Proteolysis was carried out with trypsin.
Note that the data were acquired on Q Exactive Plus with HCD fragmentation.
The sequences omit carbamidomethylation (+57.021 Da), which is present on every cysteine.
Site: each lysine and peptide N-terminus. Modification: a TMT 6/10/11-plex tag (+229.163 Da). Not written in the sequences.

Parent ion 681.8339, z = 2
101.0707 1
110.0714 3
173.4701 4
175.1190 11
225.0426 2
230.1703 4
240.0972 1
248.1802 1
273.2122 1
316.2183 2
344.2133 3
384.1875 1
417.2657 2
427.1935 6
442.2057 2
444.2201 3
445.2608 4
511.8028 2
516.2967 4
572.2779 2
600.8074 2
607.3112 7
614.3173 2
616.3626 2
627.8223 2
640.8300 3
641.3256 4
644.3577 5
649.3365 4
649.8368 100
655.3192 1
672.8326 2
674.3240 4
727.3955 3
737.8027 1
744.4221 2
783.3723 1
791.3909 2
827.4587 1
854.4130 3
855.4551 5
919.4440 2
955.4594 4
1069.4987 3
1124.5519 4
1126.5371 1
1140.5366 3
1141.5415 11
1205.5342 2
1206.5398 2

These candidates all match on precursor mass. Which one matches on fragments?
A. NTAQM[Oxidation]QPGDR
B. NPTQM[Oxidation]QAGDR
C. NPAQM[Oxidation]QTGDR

A, which is NTAQM[Oxidation]QPGDR.

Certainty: 99%
Fragment assignments: 175.12 y1, 444.22 y4, 572.28 y5, 344.21 b1, 445.26 b2, 516.30 b3, 644.36 b4, 791.39 b5, 919.44 b6, 427.19 y4-NH3, 655.32 y6-CH4SO, 783.37 y7-CH4SO, 854.41 y8-CH4SO, 955.46 y9-CH4SO, 727.40 b5-CH4SO, 855.46 b6-CH4SO, 1124.55 b9-CH4SO, 316.22 a1, 417.27 a2, 616.36 a4, 649.84 prec-CH4SO²⁺, 672.83 prec-H2O²⁺, 101.07 immonium Q, 230.17 whole tag